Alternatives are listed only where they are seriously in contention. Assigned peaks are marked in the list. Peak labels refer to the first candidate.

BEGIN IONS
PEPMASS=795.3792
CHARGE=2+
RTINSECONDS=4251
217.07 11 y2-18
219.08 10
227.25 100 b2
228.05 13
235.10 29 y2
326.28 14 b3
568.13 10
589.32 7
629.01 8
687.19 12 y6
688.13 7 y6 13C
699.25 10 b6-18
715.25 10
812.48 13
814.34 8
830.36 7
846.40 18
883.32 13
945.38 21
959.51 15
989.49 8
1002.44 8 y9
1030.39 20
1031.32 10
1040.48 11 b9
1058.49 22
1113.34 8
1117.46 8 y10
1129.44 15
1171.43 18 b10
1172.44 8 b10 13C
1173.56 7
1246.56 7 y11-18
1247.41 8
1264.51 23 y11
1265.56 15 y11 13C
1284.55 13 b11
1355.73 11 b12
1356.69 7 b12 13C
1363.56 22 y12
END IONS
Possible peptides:
1. ILVFDEADHMLATD - almost certain, 99%
Chemical formula: C70H108N16O24S; Theoretical neutral mass: 1588.7443 Da; Error: -0.3 ppm; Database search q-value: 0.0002; Peptide ends: one end was not made by the enzyme; Order not shown by the fragments: E6-D8, T13-D14

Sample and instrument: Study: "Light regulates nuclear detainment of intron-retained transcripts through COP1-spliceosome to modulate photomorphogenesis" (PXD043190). Material from Arabidopsis thaliana was analysed. Recorded for this sample: genotype: DCS6 overexpression (YFP tag); treatment: immunoprecipitation bait DCS6 (YFP tag). Digest: trypsin. Spectra were acquired by HCD fragmentation; the instrument was Orbitrap Fusion. Expect fragment mass errors of up to 0.5 m/z.